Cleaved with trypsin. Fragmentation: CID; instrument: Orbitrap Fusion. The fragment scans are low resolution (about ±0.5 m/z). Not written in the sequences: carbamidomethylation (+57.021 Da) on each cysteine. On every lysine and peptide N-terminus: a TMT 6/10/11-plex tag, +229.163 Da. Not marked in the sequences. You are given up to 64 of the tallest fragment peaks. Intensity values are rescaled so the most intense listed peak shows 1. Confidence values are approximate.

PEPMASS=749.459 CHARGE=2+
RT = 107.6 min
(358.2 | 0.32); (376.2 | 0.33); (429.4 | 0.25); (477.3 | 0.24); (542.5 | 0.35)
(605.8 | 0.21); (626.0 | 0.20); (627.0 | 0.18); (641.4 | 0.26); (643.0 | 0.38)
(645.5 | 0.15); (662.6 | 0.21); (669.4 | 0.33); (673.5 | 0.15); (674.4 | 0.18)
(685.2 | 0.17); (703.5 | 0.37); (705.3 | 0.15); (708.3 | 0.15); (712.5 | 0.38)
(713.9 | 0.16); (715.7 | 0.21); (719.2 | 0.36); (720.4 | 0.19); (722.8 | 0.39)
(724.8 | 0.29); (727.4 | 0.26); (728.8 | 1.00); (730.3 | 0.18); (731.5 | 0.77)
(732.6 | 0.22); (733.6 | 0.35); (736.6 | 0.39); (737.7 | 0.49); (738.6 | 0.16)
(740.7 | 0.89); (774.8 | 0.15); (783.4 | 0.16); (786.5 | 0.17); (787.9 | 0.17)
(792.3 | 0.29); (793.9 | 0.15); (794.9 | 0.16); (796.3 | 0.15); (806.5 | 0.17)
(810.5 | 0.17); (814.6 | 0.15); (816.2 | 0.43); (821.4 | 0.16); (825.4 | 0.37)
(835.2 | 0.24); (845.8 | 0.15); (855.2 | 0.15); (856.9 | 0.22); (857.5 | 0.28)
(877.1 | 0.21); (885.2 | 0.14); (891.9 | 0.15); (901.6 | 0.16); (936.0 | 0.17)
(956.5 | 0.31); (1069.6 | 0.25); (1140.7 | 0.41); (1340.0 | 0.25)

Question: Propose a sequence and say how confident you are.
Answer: QALVAIFTHLR
P(correct): 99%

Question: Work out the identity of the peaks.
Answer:
m/z 740.7: parent-H2O 2+
m/z 1140.7: y10
m/z 712.5: b5
m/z 542.5: b3
m/z 358.2: b1
m/z 956.5: y8
m/z 857.5: y7
m/z 641.4: b4
m/z 1069.6: y9
m/z 429.4: b2 or y7 2+
m/z 662.6: b10 2+
m/z 786.5: y6
m/z 673.5: y5

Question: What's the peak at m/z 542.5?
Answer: m/z 542.5 represents b3, namely the first 3 residues (QAL), charge 1+.

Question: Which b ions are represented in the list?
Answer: b1, b3, b4, b5 and b10.

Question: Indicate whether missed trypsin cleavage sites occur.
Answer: None were missed.

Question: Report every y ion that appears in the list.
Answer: y5, y6, y7, y8, y9 and y10.